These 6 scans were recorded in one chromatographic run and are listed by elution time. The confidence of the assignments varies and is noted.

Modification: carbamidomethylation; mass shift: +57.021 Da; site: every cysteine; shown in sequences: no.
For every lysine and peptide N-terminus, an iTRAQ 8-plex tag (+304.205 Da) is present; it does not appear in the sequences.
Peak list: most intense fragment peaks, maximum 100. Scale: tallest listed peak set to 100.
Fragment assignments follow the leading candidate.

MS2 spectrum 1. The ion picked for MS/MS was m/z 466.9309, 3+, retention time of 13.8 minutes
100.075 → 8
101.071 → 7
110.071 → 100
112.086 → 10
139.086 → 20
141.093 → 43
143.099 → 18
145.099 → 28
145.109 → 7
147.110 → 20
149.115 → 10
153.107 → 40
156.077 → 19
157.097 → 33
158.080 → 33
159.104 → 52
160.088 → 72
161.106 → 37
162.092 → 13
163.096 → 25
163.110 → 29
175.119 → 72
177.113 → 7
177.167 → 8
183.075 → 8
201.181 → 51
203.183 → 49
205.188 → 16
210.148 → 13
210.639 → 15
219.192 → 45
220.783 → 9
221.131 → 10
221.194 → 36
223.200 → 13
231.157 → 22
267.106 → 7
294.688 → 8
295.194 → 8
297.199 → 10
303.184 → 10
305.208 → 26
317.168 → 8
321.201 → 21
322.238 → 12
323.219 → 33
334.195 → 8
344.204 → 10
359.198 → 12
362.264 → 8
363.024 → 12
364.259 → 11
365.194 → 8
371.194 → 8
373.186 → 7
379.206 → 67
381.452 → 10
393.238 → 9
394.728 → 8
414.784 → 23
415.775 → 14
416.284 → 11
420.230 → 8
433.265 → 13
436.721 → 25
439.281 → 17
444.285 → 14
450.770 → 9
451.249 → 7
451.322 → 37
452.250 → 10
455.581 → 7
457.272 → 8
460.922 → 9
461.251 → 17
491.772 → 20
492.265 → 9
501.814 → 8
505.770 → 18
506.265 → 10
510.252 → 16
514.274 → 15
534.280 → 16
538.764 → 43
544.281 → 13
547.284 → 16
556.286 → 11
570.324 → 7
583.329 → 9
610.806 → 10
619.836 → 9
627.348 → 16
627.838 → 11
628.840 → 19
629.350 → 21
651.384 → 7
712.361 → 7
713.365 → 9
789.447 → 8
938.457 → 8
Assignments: [(110.071, "imm. H"), (175.119, "y1"), (305.208, "intact tag"), (231.157, "b1^2+"), (505.770, "b6^2+"), (461.251, "p-NH3^3+"), (547.284, "b7-H2O^2+"), (556.286, "b7^2+"), (344.204, "b3^2+"), (112.086, "imm. R-NH3"), (583.329, "y5"), (460.922, "p-H2O^3+"), (938.457, "y8"), (712.361, "y6")]
Top candidate: RPEEGHTIR
Estimated confidence: low

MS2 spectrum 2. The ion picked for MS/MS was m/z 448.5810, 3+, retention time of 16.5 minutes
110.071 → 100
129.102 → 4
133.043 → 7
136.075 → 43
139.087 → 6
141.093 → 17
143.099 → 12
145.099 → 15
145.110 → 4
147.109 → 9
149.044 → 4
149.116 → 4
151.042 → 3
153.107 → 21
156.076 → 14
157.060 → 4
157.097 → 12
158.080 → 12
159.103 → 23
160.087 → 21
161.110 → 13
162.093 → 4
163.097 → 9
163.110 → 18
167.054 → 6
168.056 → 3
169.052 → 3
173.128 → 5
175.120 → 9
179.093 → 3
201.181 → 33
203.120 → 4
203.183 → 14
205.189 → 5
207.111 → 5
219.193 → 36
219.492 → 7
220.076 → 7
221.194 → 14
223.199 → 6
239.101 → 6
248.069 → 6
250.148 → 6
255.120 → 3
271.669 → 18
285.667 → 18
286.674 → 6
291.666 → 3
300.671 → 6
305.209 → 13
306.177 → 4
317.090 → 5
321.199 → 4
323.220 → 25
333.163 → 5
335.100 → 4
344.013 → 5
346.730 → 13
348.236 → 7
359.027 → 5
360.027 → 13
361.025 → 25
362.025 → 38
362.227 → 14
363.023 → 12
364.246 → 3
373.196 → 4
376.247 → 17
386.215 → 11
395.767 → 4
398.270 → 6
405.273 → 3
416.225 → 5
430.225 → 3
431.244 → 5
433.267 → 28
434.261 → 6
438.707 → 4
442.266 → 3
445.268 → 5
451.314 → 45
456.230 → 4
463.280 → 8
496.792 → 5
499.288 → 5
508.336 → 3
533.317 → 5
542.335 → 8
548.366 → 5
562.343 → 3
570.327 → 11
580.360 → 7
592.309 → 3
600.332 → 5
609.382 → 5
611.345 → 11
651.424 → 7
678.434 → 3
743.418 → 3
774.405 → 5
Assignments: nothing assigned
Top candidate: unidentified

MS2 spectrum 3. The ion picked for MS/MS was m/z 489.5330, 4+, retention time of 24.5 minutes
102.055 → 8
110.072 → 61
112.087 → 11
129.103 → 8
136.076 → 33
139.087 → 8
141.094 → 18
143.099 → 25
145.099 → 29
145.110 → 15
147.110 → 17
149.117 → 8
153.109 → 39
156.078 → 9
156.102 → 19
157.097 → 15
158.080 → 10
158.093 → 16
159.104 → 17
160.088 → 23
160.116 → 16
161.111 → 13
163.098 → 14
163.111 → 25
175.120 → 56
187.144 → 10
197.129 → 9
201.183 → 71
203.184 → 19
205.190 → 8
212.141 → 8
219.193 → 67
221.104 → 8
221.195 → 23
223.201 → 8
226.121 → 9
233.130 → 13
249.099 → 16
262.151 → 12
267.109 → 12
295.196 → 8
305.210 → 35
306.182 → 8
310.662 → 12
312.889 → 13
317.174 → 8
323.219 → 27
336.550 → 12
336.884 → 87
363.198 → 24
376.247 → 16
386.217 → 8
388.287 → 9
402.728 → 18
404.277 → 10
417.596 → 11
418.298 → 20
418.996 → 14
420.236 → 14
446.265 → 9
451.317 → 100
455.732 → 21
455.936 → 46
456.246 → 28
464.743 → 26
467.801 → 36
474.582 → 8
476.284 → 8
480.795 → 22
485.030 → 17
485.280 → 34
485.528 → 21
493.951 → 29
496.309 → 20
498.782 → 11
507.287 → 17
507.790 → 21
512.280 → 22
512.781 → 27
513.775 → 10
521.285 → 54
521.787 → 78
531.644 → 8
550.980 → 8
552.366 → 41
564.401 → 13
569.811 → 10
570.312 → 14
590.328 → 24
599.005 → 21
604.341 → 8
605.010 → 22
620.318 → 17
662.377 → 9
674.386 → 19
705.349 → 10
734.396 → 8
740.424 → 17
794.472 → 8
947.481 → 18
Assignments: [(336.884, "b3^3+"), (175.120, "y1"), (455.936, "b6^3+"), (552.366, "b4-H2O^2+"), (485.280, "p-NH3^4+"), (493.951, "b7^3+"), (363.198, "y3"), (590.328, "y5"), (485.528, "p-NH3^4+ isotope"), (496.309, "b3-NH3^2+"), (674.386, "b6-H2O^2+"), (947.481, "y8"), (485.030, "p-H2O^4+"), (740.424, "b7^2+"), (158.093, "y1-NH3"), (262.151, "y2"), (417.596, "b5^3+"), (112.087, "imm. R-NH3"), (705.349, "y6"), (476.284, "y4"), (102.055, "imm. E"), (531.644, "b8^3+")]
Top candidate: RKDLEDNLTSR
Estimated confidence: fairly high

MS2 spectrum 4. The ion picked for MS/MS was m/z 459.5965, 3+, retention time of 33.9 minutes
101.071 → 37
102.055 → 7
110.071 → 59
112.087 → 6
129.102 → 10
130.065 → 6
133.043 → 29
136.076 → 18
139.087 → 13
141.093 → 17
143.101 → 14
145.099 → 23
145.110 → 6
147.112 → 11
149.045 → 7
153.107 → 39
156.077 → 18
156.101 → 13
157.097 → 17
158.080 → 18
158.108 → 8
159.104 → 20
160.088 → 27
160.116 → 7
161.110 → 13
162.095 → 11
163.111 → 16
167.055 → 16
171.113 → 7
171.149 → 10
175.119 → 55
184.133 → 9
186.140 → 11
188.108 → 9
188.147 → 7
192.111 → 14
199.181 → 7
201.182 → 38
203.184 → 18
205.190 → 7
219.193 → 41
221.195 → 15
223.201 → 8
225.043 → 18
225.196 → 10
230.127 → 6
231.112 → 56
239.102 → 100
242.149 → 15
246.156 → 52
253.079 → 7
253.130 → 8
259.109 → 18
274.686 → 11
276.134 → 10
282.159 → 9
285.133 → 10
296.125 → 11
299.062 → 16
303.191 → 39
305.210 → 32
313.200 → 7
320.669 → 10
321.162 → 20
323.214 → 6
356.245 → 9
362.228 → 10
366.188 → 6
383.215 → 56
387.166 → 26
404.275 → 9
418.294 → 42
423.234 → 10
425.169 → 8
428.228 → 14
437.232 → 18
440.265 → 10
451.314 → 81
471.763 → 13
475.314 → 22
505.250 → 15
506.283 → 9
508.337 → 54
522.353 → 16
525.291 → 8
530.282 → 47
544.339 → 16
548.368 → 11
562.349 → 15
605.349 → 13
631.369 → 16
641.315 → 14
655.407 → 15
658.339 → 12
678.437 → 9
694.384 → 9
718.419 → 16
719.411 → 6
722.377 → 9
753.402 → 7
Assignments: [(451.314, "y1"), (508.337, "y2"), (246.156, "y2-NH3^2+"), (418.294, "b1"), (305.210, "intact tag"), (133.043, "imm. C(cam)"), (475.314, "b2"), (544.339, "b3-H2O"), (655.407, "y3"), (562.349, "b3"), (722.377, "b4"), (694.384, "a4")]
Top candidate: LGSCFGK
Estimated confidence: fairly high

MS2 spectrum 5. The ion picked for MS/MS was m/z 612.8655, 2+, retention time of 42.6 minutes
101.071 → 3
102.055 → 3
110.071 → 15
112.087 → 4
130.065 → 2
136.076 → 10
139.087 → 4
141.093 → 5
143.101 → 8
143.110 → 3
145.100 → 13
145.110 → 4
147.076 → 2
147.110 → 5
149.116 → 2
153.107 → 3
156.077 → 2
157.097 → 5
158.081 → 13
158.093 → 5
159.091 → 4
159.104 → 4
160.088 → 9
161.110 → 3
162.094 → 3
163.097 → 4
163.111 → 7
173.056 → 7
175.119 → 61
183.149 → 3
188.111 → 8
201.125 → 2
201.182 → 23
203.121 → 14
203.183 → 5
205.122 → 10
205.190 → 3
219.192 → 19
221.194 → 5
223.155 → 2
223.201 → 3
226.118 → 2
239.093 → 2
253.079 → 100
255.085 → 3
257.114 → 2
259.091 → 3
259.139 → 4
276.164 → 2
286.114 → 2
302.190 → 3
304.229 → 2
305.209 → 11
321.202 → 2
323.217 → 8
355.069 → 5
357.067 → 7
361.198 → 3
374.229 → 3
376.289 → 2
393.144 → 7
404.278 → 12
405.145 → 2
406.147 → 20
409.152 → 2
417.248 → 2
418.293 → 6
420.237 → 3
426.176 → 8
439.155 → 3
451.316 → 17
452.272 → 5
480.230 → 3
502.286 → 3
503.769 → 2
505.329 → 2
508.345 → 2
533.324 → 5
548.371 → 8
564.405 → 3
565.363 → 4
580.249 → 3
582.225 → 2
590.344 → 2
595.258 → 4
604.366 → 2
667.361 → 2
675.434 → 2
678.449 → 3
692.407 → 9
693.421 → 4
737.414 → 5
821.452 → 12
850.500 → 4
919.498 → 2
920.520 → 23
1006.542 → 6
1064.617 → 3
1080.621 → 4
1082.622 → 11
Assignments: [(175.119, "y1"), (404.278, "b1"), (821.452, "y7"), (692.407, "y6"), (158.093, "y1-NH3"), (533.324, "b2"), (737.414, "b4"), (850.500, "b5"), (112.087, "imm. R-NH3"), (259.139, "y2-NH3"), (102.055, "imm. E"), (376.289, "a1"), (590.344, "b3"), (505.329, "a2"), (276.164, "y2")]
Top candidate: VEGFIVTR
Estimated confidence: fairly high

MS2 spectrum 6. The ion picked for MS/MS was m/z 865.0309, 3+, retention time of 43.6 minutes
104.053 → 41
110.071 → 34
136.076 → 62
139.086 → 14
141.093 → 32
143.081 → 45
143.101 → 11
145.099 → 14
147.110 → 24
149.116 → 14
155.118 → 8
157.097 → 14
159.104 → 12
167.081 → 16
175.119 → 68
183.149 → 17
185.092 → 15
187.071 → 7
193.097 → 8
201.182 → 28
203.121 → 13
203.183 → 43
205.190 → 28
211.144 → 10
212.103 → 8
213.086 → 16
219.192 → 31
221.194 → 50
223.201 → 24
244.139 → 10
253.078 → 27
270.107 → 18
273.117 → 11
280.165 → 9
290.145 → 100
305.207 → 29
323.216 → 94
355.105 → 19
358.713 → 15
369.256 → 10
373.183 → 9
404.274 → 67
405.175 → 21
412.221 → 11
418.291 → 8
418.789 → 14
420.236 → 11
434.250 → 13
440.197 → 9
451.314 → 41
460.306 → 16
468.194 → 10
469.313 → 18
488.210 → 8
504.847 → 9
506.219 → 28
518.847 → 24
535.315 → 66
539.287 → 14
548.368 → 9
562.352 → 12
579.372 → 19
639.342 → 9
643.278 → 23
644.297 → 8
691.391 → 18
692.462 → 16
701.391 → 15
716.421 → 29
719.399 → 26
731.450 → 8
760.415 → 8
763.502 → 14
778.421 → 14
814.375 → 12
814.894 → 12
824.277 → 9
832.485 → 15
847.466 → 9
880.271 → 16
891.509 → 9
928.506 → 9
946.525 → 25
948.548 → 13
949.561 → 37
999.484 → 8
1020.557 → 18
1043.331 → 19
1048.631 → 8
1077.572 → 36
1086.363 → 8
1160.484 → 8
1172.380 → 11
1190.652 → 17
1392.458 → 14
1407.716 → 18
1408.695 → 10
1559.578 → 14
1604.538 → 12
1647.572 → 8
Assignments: nothing assigned
Top candidate: not identified

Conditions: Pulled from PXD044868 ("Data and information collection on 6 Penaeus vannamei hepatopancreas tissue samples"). Sample species: Penaeus vannamei. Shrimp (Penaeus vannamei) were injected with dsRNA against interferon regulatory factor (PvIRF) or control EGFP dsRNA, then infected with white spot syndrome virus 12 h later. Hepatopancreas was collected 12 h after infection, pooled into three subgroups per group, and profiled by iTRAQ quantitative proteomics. For digestion, trypsin was used. The instrument was Q Exactive HF.